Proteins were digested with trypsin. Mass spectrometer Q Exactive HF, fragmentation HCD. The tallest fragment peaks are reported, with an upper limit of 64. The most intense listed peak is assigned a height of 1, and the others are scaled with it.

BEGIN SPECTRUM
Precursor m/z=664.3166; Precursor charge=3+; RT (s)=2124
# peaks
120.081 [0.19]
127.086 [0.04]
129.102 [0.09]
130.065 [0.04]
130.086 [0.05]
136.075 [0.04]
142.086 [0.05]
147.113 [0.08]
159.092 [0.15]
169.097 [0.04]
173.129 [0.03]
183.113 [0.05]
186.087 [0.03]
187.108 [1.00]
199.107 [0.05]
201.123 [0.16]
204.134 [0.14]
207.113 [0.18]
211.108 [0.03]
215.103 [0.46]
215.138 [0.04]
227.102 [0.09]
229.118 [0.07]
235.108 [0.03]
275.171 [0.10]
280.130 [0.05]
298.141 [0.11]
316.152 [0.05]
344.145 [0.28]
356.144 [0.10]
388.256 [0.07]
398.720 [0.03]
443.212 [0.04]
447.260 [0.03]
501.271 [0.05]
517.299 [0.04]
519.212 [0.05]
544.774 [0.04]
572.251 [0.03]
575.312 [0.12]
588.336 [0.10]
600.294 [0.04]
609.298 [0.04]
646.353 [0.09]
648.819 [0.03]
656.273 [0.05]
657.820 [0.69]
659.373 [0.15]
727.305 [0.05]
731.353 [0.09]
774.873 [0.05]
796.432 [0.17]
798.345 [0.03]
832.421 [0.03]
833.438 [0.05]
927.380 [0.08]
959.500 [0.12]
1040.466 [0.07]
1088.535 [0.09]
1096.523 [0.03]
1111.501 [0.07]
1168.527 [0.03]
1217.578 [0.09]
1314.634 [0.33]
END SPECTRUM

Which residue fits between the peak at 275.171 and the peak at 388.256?
That is a gap of 113.085, so it matches leucine or isoleucine (L/I) (residue mass 113.084).

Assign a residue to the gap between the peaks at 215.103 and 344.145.
A difference of 129.042 is observed; it matches glutamate (E), residue mass 129.043.

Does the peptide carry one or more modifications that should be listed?
No, nothing to report.

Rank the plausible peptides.
#1 DVEVSFPEEYHAAELAGK | 99%

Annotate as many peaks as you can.
* 147.113 = y1
* 204.134 = y2
* 275.171 = y3
* 388.256 = y4
* 517.299 = y5
* 588.336 = y6
* 659.373 = y7
* 796.432 = y8
* 398.720 = y8 2+
* 959.500 = y9
* 1088.535 = y10
* 544.774 = y10 2+
* 1217.578 = y11
* 609.298 = y11 2+
* 1314.634 = y12
* 657.820 = y12 2+
* 731.353 = y13 2+
* 774.873 = y14 2+
* 215.103 = b2
* 344.145 = b3
* 443.212 = b4
* 129.102 = y1-H2O
* 130.086 = y1-NH3
* 600.294 = y11-H2O 2+
* 648.819 = y12-H2O 2+
* 187.108 = a2
* 316.152 = a3
* 199.107 = int(PE-CO)
* 201.123 = int(VE-CO)
* 207.113 = int(SF-CO)
* 211.108 = int(VE-H2O)
* 227.102 = int(PE)
* 229.118 = int(VE)
* 235.108 = int(SF)
* 356.144 = int(PEE)
* 519.212 = int(PEEY)
* 656.273 = int(PEEYH)
* 727.305 = int(PEEYHA)
* 120.081 = immonium F
* 136.075 = immonium Y

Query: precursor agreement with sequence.
Referenced to the computed m/z of 664.3179, the error is -2.0 ppm.